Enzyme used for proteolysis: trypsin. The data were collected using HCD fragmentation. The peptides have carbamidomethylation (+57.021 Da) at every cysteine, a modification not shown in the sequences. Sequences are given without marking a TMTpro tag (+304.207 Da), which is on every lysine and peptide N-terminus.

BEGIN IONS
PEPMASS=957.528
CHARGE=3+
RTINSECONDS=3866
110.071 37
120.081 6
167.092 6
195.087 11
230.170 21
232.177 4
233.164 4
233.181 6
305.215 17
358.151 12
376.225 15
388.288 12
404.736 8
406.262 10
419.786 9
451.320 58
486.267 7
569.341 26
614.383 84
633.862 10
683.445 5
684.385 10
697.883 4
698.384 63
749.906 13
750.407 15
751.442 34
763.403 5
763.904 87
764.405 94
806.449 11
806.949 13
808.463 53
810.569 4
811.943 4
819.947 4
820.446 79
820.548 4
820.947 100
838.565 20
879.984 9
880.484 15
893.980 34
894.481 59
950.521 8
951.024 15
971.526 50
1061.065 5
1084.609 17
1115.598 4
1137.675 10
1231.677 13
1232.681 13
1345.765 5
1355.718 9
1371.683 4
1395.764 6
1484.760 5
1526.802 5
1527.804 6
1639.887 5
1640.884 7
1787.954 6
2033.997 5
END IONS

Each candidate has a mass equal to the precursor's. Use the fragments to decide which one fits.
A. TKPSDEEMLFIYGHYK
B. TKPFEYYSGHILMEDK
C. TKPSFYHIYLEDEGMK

TKPSDEEMLFIYGHYK (A).

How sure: 0.99
Matched peaks: imm(H) at 110.071 | imm(F) at 120.081 | int. GH-CO at 167.092 | int. GH at 195.087 | whole tag at 305.215 | int. YGH at 358.151 | y3^2+ at 376.225 | y4^2+ at 404.736 | b1 at 406.262 | b2^2+ at 419.786 | y1 at 451.320 | y5^2+ at 486.267 | b5^2+ at 569.341 | y2 at 614.383 | b6^2+ at 633.862 | b7^2+ at 698.384 | y3 at 751.442 | b8^2+ at 763.904 | b8^2+ M+1 at 764.405 | y4 at 808.463 | a2 at 810.569 | b9^2+ at 820.446 | b2-H2O at 820.548 | b9^2+ M+1 at 820.947 | b2 at 838.565 | b10^2+ at 893.980 | b10^2+ M+1 at 894.481 | b11^2+ at 950.521 | b11^2+ M+1 at 951.024 | y5 at 971.526 | y6 at 1084.609 | b5 at 1137.675 | y7 at 1231.677 | y7 M+1 at 1232.681 | b7 at 1395.764 | b8 at 1526.802 | b8 M+1 at 1527.804 | b9 at 1639.887 | b9 M+1 at 1640.884